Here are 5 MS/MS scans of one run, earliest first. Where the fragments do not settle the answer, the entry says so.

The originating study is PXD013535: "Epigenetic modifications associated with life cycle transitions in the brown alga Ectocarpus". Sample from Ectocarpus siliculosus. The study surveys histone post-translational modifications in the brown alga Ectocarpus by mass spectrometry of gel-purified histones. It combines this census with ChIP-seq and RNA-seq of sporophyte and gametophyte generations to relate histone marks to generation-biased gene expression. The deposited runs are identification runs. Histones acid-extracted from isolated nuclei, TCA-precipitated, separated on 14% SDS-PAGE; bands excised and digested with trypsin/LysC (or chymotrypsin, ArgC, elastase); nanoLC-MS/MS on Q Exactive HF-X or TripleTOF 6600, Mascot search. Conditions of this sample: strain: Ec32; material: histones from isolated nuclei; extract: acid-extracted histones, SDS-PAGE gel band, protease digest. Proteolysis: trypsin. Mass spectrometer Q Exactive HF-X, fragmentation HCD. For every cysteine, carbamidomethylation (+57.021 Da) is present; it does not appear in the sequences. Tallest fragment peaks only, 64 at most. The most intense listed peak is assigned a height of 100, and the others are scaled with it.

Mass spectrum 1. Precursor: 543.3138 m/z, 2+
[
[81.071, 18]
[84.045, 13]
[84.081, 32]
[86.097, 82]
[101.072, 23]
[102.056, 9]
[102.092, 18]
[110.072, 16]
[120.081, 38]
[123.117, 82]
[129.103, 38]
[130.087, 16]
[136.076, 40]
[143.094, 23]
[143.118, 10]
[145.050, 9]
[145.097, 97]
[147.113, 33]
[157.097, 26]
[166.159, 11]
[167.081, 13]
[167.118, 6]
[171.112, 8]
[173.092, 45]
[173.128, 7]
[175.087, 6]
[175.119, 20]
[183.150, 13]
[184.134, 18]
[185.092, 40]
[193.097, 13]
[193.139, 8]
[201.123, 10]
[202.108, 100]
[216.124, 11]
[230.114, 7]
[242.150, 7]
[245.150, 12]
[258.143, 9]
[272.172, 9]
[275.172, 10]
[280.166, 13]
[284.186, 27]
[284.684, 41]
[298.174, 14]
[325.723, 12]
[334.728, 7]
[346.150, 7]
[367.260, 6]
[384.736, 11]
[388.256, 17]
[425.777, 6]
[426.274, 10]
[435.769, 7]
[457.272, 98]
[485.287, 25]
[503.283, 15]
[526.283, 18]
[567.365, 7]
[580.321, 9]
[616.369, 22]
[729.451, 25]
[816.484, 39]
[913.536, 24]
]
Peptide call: TAPSLLDLQK, very high
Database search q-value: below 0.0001; Protein's organism: Ectocarpus siliculosus; Precursor neutral mass: 1084.613 Da
Ions assigned:
[
[81.071, 18] [unassigned]
[84.045, 13] [Imm-Q-NH3]
[84.081, 32] [Imm-K-NH3]
[86.097, 82] [Imm-L/I]
[101.072, 23] [Imm-Q]
[102.056, 9] [unassigned]
[102.092, 18] [unassigned]
[110.072, 16] [unassigned]
[120.081, 38] [unassigned]
[123.117, 82] [unassigned]
[129.103, 38] [y1-H2O]
[130.087, 16] [y1-NH3]
[136.076, 40] [unassigned]
[143.094, 23] [unassigned]
[143.118, 10] [unassigned]
[145.050, 9] [unassigned]
[145.097, 97] [a2]
[147.113, 33] [y1]
[157.097, 26] [unassigned]
[166.159, 11] [unassigned]
[167.081, 13] [unassigned]
[167.118, 6] [unassigned]
[171.112, 8] [unassigned]
[173.092, 45] [b2]
[173.128, 7] [unassigned]
[175.087, 6] [unassigned]
[175.119, 20] [unassigned]
[183.150, 13] [unassigned]
[184.134, 18] [unassigned]
[185.092, 40] [unassigned]
[193.097, 13] [unassigned]
[193.139, 8] [unassigned]
[201.123, 10] [unassigned]
[202.108, 100] [unassigned]
[216.124, 11] [unassigned]
[230.114, 7] [unassigned]
[242.150, 7] [a3]
[245.150, 12] [unassigned]
[258.143, 9] [y2-NH3]
[272.172, 9] [unassigned]
[275.172, 10] [y2]
[280.166, 13] [unassigned]
[284.186, 27] [unassigned]
[284.684, 41] [unassigned]
[298.174, 14] [unassigned]
[325.723, 12] [unassigned]
[334.728, 7] [unassigned]
[346.150, 7] [unassigned]
[367.260, 6] [unassigned]
[384.736, 11] [unassigned]
[388.256, 17] [y3]
[425.777, 6] [unassigned]
[426.274, 10] [unassigned]
[435.769, 7] [unassigned]
[457.272, 98] [y8²⁺]
[485.287, 25] [unassigned]
[503.283, 15] [y4]
[526.283, 18] [unassigned]
[567.365, 7] [unassigned]
[580.321, 9] [unassigned]
[616.369, 22] [y5]
[729.451, 25] [y6]
[816.484, 39] [y7]
[913.536, 24] [y8]
]

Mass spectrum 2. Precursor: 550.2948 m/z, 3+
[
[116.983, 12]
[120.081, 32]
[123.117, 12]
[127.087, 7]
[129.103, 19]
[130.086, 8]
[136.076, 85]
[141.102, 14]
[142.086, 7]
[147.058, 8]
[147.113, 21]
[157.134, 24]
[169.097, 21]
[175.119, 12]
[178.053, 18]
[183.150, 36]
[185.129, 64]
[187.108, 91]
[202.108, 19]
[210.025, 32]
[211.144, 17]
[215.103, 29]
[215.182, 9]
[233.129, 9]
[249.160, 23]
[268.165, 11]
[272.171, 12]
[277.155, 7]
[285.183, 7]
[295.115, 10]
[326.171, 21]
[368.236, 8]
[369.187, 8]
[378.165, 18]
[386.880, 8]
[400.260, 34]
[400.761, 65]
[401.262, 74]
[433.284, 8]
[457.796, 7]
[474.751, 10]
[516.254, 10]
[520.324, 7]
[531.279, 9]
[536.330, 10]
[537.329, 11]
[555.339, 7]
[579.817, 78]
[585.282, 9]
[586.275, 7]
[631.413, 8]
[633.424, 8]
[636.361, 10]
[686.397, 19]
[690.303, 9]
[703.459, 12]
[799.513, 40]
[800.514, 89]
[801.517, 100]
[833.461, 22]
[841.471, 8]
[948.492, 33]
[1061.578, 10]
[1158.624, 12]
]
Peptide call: DVYLPLDFGTQKPR, very high
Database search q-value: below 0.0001; Protein's organism: Ectocarpus siliculosus; Precursor neutral mass: 1647.863 Da
Ions assigned:
[
[116.983, 12] [unassigned]
[120.081, 32] [Imm-F]
[123.117, 12] [unassigned]
[127.087, 7] [unassigned]
[129.103, 19] [unassigned]
[130.086, 8] [unassigned]
[136.076, 85] [Imm-Y]
[141.102, 14] [unassigned]
[142.086, 7] [unassigned]
[147.058, 8] [unassigned]
[147.113, 21] [unassigned]
[157.134, 24] [unassigned]
[169.097, 21] [unassigned]
[175.119, 12] [y1]
[178.053, 18] [unassigned]
[183.150, 36] [unassigned]
[185.129, 64] [unassigned]
[187.108, 91] [a2]
[202.108, 19] [unassigned]
[210.025, 32] [unassigned]
[211.144, 17] [unassigned]
[215.103, 29] [b2]
[215.182, 9] [unassigned]
[233.129, 9] [unassigned]
[249.160, 23] [unassigned]
[268.165, 11] [unassigned]
[272.171, 12] [y2]
[277.155, 7] [unassigned]
[285.183, 7] [unassigned]
[295.115, 10] [unassigned]
[326.171, 21] [PLD internal]
[368.236, 8] [unassigned]
[369.187, 8] [unassigned]
[378.165, 18] [b3]
[386.880, 8] [unassigned]
[400.260, 34] [y3]
[400.761, 65] [unassigned]
[401.262, 74] [unassigned]
[433.284, 8] [unassigned]
[457.796, 7] [unassigned]
[474.751, 10] [y8²⁺]
[516.254, 10] [unassigned]
[520.324, 7] [unassigned]
[531.279, 9] [unassigned]
[536.330, 10] [unassigned]
[537.329, 11] [unassigned]
[555.339, 7] [unassigned]
[579.817, 78] [y10²⁺]
[585.282, 9] [unassigned]
[586.275, 7] [unassigned]
[631.413, 8] [unassigned]
[633.424, 8] [unassigned]
[636.361, 10] [y11²⁺]
[686.397, 19] [y6]
[690.303, 9] [unassigned]
[703.459, 12] [unassigned]
[799.513, 40] [unassigned]
[800.514, 89] [unassigned]
[801.517, 100] [unassigned]
[833.461, 22] [y7]
[841.471, 8] [unassigned]
[948.492, 33] [y8]
[1061.578, 10] [y9]
[1158.624, 12] [y10]
]

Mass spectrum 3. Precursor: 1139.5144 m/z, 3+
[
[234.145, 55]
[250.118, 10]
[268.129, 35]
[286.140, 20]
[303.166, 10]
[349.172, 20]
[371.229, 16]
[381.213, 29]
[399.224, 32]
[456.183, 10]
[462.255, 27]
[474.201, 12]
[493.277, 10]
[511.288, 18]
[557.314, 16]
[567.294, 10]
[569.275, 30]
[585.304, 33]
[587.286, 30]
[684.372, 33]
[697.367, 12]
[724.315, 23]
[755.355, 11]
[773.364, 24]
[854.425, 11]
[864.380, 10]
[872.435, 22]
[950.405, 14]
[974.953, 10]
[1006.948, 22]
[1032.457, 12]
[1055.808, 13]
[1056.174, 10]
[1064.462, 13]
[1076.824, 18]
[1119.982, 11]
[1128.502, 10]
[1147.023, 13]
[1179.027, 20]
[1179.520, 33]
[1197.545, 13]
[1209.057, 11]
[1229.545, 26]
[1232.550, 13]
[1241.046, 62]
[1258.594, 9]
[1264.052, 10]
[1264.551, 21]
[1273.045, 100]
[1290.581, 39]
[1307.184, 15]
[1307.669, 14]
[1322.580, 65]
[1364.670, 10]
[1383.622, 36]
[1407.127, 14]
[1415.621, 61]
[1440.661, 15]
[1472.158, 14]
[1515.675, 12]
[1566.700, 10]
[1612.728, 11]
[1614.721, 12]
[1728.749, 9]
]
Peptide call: GMPTSLWVSTTQDLGDDM(+15.99)TANLRADM(+15.99)DIDSK, very high
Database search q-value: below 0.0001; Protein's organism: Ectocarpus siliculosus; Precursor neutral mass: 3415.521 Da
Ions assigned:
[
[234.145, 55] [y2]
[250.118, 10] [unassigned]
[268.129, 35] [PTS-H2O internal]
[286.140, 20] [PTS internal]
[303.166, 10] [unassigned]
[349.172, 20] [y3]
[371.229, 16] [unassigned]
[381.213, 29] [unassigned]
[399.224, 32] [PTSL internal]
[456.183, 10] [b5-H2O]
[462.255, 27] [y4]
[474.201, 12] [b5]
[493.277, 10] [unassigned]
[511.288, 18] [unassigned]
[557.314, 16] [unassigned]
[567.294, 10] [unassigned]
[569.275, 30] [b6-H2O]
[585.304, 33] [PTSLW internal]
[587.286, 30] [b6]
[684.372, 33] [PTSLWV internal]
[697.367, 12] [unassigned]
[724.315, 23] [y6]
[755.355, 11] [b7-H2O]
[773.364, 24] [b7]
[854.425, 11] [b8-H2O]
[864.380, 10] [y15²⁺]
[872.435, 22] [b8]
[950.405, 14] [y17²⁺]
[974.953, 10] [y18-CH4SO²⁺]
[1006.948, 22] [y18²⁺]
[1032.457, 12] [y19-CH4SO²⁺]
[1055.808, 13] [unassigned]
[1056.174, 10] [unassigned]
[1064.462, 13] [y19²⁺]
[1076.824, 18] [y29³⁺]
[1119.982, 11] [y20-NH3²⁺]
[1128.502, 10] [y20²⁺]
[1147.023, 13] [unassigned]
[1179.027, 20] [y21²⁺]
[1179.520, 33] [y21²⁺ iso1]
[1197.545, 13] [y22-CH4SO²⁺]
[1209.057, 11] [unassigned]
[1229.545, 26] [y22²⁺]
[1232.550, 13] [unassigned]
[1241.046, 62] [y23-CH4SO²⁺]
[1258.594, 9] [unassigned]
[1264.052, 10] [y23-H2O²⁺]
[1264.551, 21] [y23-NH3²⁺]
[1273.045, 100] [y23²⁺]
[1290.581, 39] [y24-CH4SO²⁺]
[1307.184, 15] [unassigned]
[1307.669, 14] [unassigned]
[1322.580, 65] [y24²⁺]
[1364.670, 10] [y12]
[1383.622, 36] [y25-CH4SO²⁺]
[1407.127, 14] [y25-NH3²⁺]
[1415.621, 61] [y25²⁺]
[1440.661, 15] [unassigned]
[1472.158, 14] [y26²⁺]
[1515.675, 12] [y27²⁺]
[1566.700, 10] [unassigned]
[1612.728, 11] [y14]
[1614.721, 12] [y29²⁺]
[1728.749, 9] [unassigned]
]

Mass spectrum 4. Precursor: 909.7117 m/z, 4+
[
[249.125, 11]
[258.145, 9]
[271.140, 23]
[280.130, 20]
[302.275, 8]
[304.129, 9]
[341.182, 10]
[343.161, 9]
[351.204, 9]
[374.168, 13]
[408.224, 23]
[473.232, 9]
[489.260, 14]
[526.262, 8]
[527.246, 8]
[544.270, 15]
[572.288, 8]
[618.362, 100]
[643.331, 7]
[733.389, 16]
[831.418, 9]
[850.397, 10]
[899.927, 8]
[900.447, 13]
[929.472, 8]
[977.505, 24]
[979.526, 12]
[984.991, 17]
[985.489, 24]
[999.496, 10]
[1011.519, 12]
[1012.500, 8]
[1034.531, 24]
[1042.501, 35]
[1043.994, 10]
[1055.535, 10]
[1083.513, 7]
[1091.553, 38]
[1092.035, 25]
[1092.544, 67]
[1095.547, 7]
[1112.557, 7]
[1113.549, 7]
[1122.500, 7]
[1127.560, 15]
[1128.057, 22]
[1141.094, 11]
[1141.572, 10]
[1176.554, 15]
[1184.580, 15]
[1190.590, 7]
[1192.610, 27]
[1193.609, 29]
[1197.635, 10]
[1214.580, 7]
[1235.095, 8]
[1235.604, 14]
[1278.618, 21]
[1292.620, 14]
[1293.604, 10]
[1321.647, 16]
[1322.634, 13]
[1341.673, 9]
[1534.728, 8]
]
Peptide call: AAQMGILALM(+15.99)VHEELNNKPYVINDLLGAGYTFN, low
Precursor neutral mass: 3634.818 Da
Ions assigned:
[
[249.125, 11] [unassigned]
[258.145, 9] [unassigned]
[271.140, 23] [b3]
[280.130, 20] [y2]
[302.275, 8] [unassigned]
[304.129, 9] [unassigned]
[341.182, 10] [unassigned]
[343.161, 9] [unassigned]
[351.204, 9] [unassigned]
[374.168, 13] [unassigned]
[408.224, 23] [unassigned]
[473.232, 9] [unassigned]
[489.260, 14] [unassigned]
[526.262, 8] [unassigned]
[527.246, 8] [unassigned]
[544.270, 15] [unassigned]
[572.288, 8] [b6]
[618.362, 100] [unassigned]
[643.331, 7] [unassigned]
[733.389, 16] [unassigned]
[831.418, 9] [unassigned]
[850.397, 10] [unassigned]
[899.927, 8] [unassigned]
[900.447, 13] [unassigned]
[929.472, 8] [unassigned]
[977.505, 24] [unassigned]
[979.526, 12] [unassigned]
[984.991, 17] [unassigned]
[985.489, 24] [unassigned]
[999.496, 10] [b10-NH3]
[1011.519, 12] [unassigned]
[1012.500, 8] [unassigned]
[1034.531, 24] [unassigned]
[1042.501, 35] [unassigned]
[1043.994, 10] [unassigned]
[1055.535, 10] [unassigned]
[1083.513, 7] [unassigned]
[1091.553, 38] [unassigned]
[1092.035, 25] [unassigned]
[1092.544, 67] [unassigned]
[1095.547, 7] [unassigned]
[1112.557, 7] [unassigned]
[1113.549, 7] [unassigned]
[1122.500, 7] [unassigned]
[1127.560, 15] [unassigned]
[1128.057, 22] [y20²⁺]
[1141.094, 11] [unassigned]
[1141.572, 10] [unassigned]
[1176.554, 15] [unassigned]
[1184.580, 15] [y11]
[1190.590, 7] [unassigned]
[1192.610, 27] [y21²⁺]
[1193.609, 29] [unassigned]
[1197.635, 10] [unassigned]
[1214.580, 7] [unassigned]
[1235.095, 8] [unassigned]
[1235.604, 14] [b12-NH3]
[1278.618, 21] [unassigned]
[1292.620, 14] [unassigned]
[1293.604, 10] [unassigned]
[1321.647, 16] [unassigned]
[1322.634, 13] [unassigned]
[1341.673, 9] [unassigned]
[1534.728, 8] [unassigned]
]

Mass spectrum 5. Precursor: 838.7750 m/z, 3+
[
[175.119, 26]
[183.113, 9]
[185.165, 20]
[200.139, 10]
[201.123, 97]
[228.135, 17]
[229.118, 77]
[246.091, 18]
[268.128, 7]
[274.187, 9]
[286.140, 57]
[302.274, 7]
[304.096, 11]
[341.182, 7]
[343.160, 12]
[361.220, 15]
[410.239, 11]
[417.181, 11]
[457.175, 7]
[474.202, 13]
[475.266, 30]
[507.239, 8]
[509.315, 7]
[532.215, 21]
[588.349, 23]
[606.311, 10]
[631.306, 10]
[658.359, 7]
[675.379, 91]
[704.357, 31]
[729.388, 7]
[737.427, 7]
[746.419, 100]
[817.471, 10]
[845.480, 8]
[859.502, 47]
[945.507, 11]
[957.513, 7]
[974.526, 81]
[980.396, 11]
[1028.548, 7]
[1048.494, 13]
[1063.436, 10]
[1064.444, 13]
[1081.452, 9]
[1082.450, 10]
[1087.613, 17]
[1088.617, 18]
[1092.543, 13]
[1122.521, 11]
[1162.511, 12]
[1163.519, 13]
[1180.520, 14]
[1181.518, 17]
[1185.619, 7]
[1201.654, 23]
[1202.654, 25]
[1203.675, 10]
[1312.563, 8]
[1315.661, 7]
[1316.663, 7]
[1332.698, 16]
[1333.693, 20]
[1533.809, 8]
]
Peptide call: VEVPALQVGTLDSLM(+15.99)QLSDDLVR, high
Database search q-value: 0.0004; Protein's organism: Ectocarpus siliculosus; Precursor neutral mass: 2513.303 Da
Ions assigned:
[
[175.119, 26] [y1]
[183.113, 9] [unassigned]
[185.165, 20] [unassigned]
[200.139, 10] [unassigned]
[201.123, 97] [a2]
[228.135, 17] [unassigned]
[229.118, 77] [b2]
[246.091, 18] [unassigned]
[268.128, 7] [unassigned]
[274.187, 9] [y2]
[286.140, 57] [unassigned]
[302.274, 7] [unassigned]
[304.096, 11] [unassigned]
[341.182, 7] [unassigned]
[343.160, 12] [unassigned]
[361.220, 15] [unassigned]
[410.239, 11] [PALQ internal]
[417.181, 11] [unassigned]
[457.175, 7] [unassigned]
[474.202, 13] [unassigned]
[475.266, 30] [unassigned]
[507.239, 8] [unassigned]
[509.315, 7] [unassigned]
[532.215, 21] [unassigned]
[588.349, 23] [unassigned]
[606.311, 10] [unassigned]
[631.306, 10] [unassigned]
[658.359, 7] [unassigned]
[675.379, 91] [unassigned]
[704.357, 31] [y6]
[729.388, 7] [unassigned]
[737.427, 7] [b7]
[746.419, 100] [unassigned]
[817.471, 10] [unassigned]
[845.480, 8] [unassigned]
[859.502, 47] [unassigned]
[945.507, 11] [y8]
[957.513, 7] [unassigned]
[974.526, 81] [unassigned]
[980.396, 11] [unassigned]
[1028.548, 7] [unassigned]
[1048.494, 13] [unassigned]
[1063.436, 10] [unassigned]
[1064.444, 13] [unassigned]
[1081.452, 9] [unassigned]
[1082.450, 10] [unassigned]
[1087.613, 17] [unassigned]
[1088.617, 18] [unassigned]
[1092.543, 13] [y9]
[1122.521, 11] [unassigned]
[1162.511, 12] [unassigned]
[1163.519, 13] [unassigned]
[1180.520, 14] [unassigned]
[1181.518, 17] [unassigned]
[1185.619, 7] [unassigned]
[1201.654, 23] [unassigned]
[1202.654, 25] [unassigned]
[1203.675, 10] [unassigned]
[1312.563, 8] [unassigned]
[1315.661, 7] [unassigned]
[1316.663, 7] [unassigned]
[1332.698, 16] [unassigned]
[1333.693, 20] [unassigned]
[1533.809, 8] [unassigned]
]
Likely co-fragmented peptide: DLGMDPSTYTVMNLDLASLNSVR (3+), giving b3 286.140, y3 361.220, b4 417.181, y4 475.266, y5 588.349, y6 675.379, y7 746.419, y8 859.502, y9 974.526, b10 1081.452, y10 1087.613, b11 1180.520, y11 1201.654, y12 1332.698